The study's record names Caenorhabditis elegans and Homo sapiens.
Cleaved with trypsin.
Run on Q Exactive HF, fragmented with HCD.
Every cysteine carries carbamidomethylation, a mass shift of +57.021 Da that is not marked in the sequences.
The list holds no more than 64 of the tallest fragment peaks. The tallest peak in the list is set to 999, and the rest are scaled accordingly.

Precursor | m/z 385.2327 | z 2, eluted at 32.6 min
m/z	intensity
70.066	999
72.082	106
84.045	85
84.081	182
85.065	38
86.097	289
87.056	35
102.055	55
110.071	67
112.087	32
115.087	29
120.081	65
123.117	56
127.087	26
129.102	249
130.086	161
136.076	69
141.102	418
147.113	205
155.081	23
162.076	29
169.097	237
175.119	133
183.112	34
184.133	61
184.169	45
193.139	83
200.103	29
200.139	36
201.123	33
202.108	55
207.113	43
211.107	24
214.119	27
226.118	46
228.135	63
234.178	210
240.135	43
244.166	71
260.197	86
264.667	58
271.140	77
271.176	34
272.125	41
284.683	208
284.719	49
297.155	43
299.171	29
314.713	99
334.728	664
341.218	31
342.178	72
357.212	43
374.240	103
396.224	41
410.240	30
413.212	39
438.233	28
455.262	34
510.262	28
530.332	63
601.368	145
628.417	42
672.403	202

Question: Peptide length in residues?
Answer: 8 residues.

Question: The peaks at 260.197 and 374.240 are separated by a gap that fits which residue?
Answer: Delta = 114.043; match: asparagine (N) (residue mass 114.043).

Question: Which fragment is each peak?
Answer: 147.113 [y1 +K], 260.197 [y2 +L], 374.240 [y3 +N], 530.332 [y5 +GV], 601.368 [y6 +A], 672.403 [y7 +A], 169.097 [b2 +PA], 240.135 [b3 +A], 297.155 [b4 +G], 396.224 [b5 +V], 510.262 [b6 +N], 129.102 [y1-H2O], 130.086 [y1-NH3], 357.212 [y3-NH3], 141.102 [a2], 200.103 [int. AAG], 200.139 [int. NL-CO], 214.119 [int. VN], 228.135 [int. NL], 271.140 [int. GVN], 299.171 [int. AAGV], 342.178 [int. AGVN], 70.066 [P immonium], 72.082 [V immonium], 84.081 [K-NH3 immonium], 86.097 [L/I immonium], 87.056 [N immonium]

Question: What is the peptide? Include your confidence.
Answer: PAAGVNLK
ID confidence: secure

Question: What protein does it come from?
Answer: Transthyretin-like family protein (ttr-36, Q45EK1, Caenorhabditis elegans), residues 35 to 42.

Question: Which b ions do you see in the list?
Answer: b2, b3, b4, b5 and b6.

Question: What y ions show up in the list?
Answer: y1, y2, y3, y5, y6 and y7.

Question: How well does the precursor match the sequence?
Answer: Taking 385.2320 as the calculated m/z, the error equals +1.9 ppm.